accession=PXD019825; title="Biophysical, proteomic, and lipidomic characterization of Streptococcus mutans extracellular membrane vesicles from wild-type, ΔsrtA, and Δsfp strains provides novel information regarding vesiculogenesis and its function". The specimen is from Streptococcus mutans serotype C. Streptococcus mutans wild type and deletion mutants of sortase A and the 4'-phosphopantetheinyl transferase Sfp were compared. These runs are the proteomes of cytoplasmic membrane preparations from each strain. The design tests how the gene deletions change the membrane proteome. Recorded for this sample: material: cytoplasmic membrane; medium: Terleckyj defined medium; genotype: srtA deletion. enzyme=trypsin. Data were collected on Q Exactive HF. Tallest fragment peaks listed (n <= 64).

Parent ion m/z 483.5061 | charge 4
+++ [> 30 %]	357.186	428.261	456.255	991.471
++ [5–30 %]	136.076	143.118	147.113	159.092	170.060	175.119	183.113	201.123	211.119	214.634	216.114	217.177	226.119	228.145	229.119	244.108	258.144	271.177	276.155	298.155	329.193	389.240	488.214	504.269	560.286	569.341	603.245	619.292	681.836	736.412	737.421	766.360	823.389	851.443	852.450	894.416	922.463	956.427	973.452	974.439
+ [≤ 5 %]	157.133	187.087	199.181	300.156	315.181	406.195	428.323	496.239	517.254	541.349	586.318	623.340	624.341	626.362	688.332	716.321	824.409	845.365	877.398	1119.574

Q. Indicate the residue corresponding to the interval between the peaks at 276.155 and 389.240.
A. The gap equals 113.085 and corresponds to leucine or isoleucine (L/I), which has a residue mass of 113.084.

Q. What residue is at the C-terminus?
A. Lysine, written K.

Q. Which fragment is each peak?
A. 147.113 [y1]; 276.155 [y2]; 389.240 [y3]; 504.269 [y4]; 619.292 [y5]; 766.360 [y6]; 894.416 [y7]; 991.471 [y8]; 496.239 [y8^2+]; 1119.574 [y9]; 560.286 [y9^2+]; 681.836 [y11^2+]; 228.145 [b2]; 357.186 [b3]; 456.255 [b4]; 569.341 [b5]; 626.362 [b6]; 258.144 [y2-18]; 877.398 [y7-17]; 973.452 [y8-18]; 974.439 [y8-17]; 211.119 [b2-17]; 329.193 [a3]; 428.261 [a4]; 201.123 [int. EV-28]; 216.114 [int. GW-28]; 226.119 [int. PQ]; 229.119 [int. EV]; 244.108 [int. GW]; 315.181 [int. WK]; 488.214 [int. PQFD]; 716.321 [int. PQFDDI]; 159.092 [Imm-W]

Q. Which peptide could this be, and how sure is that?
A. AREVLGWKPQFDDIEK
Chance of being right: 99%